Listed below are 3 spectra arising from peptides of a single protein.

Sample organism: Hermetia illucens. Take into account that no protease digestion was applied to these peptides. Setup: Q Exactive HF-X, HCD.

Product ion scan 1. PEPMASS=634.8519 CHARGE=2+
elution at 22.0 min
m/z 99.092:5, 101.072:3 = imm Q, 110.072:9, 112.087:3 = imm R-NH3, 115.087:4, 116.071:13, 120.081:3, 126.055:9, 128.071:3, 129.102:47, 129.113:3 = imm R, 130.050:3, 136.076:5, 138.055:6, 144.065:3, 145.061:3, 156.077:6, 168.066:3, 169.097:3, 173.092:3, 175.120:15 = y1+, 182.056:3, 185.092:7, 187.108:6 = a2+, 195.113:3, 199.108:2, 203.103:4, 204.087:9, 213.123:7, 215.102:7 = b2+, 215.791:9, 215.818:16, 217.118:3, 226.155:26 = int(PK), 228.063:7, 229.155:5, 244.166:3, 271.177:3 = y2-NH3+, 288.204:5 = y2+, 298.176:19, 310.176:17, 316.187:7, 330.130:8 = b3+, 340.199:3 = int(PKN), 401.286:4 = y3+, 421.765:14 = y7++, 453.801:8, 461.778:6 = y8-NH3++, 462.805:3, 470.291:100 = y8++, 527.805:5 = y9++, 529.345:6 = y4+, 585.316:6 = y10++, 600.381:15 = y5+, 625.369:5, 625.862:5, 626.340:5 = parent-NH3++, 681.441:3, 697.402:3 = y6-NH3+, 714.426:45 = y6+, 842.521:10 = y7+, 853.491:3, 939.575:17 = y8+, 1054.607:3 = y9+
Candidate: VDDPKNAQILR (high)

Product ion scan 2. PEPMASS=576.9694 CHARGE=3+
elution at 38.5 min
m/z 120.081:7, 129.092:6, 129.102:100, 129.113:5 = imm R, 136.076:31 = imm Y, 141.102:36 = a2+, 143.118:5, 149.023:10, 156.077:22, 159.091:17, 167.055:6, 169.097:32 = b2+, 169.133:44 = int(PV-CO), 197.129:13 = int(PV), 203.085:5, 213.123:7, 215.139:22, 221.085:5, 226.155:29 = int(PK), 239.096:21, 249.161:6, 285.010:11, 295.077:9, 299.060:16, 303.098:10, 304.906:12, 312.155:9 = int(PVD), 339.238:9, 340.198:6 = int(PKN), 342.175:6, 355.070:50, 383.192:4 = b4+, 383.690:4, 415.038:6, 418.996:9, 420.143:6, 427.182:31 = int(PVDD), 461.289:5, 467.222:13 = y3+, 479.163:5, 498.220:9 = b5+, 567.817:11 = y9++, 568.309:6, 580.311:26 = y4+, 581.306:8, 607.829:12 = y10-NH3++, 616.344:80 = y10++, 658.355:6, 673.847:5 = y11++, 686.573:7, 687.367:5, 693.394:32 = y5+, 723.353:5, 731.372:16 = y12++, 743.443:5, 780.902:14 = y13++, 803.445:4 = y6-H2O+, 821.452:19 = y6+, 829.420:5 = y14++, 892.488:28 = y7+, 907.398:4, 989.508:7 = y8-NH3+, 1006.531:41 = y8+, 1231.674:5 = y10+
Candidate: APVDDPKNAQILRYE (high)

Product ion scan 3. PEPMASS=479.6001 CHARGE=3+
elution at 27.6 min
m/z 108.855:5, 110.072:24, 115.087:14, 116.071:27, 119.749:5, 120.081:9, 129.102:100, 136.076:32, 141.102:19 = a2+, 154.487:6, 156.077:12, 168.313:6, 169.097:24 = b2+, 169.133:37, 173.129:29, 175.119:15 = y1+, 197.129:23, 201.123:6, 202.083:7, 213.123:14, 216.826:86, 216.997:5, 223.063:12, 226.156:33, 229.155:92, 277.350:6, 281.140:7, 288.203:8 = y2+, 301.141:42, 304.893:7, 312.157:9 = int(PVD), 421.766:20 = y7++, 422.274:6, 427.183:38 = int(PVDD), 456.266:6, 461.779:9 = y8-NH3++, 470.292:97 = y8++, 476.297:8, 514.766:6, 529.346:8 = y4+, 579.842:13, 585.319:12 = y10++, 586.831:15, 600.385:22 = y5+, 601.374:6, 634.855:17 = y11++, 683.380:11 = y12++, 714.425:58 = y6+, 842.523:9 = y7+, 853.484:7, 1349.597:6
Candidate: APVDDPKNAQILR (high)

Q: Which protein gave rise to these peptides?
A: Uncharacterized protein (HERILL_LOCUS6159, A0A7R8UM20).

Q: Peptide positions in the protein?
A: APVDDPKNAQILR (17-29), APVDDPKNAQILRYE (17-31), VDDPKNAQILR (19-29).

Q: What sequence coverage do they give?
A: Covered residues: 15/105 (14%).